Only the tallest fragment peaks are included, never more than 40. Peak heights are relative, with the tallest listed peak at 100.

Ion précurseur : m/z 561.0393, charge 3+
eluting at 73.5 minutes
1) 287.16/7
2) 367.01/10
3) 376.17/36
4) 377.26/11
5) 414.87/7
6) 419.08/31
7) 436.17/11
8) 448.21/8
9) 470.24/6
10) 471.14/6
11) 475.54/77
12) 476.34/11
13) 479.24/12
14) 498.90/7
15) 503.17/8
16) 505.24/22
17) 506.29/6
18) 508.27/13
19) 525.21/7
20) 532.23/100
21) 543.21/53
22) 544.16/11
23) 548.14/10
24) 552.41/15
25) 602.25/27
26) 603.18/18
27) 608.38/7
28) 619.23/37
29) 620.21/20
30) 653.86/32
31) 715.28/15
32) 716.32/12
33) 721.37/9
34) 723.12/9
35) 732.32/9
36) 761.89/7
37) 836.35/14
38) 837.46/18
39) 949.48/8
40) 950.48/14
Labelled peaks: [(376.17, "y1 +K(tmt)"), (505.24, "y2 +E"), (619.23, "y3 +N"), (732.32, "y4 +L"), (836.35, "b6"), (419.08, "b6++"), (949.48, "b7 +L"), (475.54, "b7++"), (532.23, "b8++ +L"), (653.86, "b10++ +NE"), (602.25, "y3-NH3"), (715.28, "y4-NH3"), (525.21, "a3"), (377.26, "y1 isotope"), (506.29, "y2 isotope"), (620.21, "y3 isotope")]
Suggested sequence: (tmt)-PLLGLILLNEK(tmt) (confidence 99%)
PTMs: a TMT 6/10/11-plex tag on the N-terminus and a TMT 6/10/11-plex tag on K11 | Precursor error: +0.3 ppm | Explained intensity: 61% | Order taken from the database: P1-I6

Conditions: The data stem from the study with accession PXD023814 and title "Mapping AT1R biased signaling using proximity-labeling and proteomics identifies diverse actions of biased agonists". organism=Homo sapiens. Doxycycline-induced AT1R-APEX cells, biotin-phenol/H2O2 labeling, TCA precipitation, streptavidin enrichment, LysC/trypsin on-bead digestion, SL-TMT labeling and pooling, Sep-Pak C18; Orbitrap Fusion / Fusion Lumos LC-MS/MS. The sample: material: cells (streptavidin-enriched proximity-labeled proteins); genotype: doxycycline-inducible AT1R-APEX overexpression; extract: biotin-streptavidin enrichment; method: TMT multiplexed labeling, Orbitrap. The digestion used trypsin. Fragmentation mode: CID. Fragment tolerance: 0.5 m/z.